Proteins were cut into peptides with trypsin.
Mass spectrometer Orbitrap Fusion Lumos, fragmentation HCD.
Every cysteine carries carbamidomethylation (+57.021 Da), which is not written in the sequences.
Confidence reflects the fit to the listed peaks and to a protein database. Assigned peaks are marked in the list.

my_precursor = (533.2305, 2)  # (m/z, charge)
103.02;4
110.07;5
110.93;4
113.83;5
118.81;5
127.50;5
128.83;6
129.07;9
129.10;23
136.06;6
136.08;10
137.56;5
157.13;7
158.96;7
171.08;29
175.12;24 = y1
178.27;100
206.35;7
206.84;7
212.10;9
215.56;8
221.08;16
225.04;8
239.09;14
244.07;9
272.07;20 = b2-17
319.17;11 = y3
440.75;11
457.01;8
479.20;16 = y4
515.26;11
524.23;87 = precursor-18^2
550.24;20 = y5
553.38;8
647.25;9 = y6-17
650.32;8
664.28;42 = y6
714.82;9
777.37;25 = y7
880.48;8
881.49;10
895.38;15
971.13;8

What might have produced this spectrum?
QCLNACSGR (99%)

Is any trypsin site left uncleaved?
None.